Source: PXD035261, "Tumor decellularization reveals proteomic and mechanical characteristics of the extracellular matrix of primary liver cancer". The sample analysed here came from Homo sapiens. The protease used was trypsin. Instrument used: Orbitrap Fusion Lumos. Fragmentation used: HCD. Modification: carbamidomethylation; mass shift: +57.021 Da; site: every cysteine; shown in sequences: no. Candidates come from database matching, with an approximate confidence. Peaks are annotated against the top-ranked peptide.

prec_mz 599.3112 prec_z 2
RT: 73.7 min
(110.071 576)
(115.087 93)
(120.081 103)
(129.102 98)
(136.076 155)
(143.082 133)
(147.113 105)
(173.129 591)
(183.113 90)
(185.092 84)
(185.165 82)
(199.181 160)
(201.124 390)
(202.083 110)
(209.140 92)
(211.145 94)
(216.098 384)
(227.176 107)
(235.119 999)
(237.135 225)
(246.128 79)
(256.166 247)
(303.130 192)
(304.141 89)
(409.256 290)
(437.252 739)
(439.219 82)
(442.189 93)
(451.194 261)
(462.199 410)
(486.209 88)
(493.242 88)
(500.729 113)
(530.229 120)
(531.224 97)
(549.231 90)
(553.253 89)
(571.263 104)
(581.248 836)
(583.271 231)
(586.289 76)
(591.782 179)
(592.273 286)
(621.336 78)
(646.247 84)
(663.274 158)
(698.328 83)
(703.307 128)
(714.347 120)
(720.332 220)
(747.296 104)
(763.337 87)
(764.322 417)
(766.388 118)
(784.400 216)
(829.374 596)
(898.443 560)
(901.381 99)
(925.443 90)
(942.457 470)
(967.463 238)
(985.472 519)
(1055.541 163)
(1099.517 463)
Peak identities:
m/z 147.11: y1 +K
m/z 439.22: y3 +YE
m/z 586.29: y4 +F
m/z 714.35: y5 +Q
m/z 829.37: y6 +D
m/z 942.46: y7 +L
m/z 1055.54: y8 +L
m/z 143.08: b2 +AA
m/z 256.17: b3 +L
m/z 129.10: y1-H2O
m/z 115.09: a2
m/z 120.08: imm. F
m/z 136.08: imm. Y
Top hit: AALLDQFYEK (99%)
Modified residues: none | Precursor error: +0.1 ppm | Bonds covered: 7 of 9 | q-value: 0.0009 | From protein: Sushi repeat-containing protein SRPX (SRPX, P78539) | Taxon: Homo sapiens | Specificity: one end was not made by the enzyme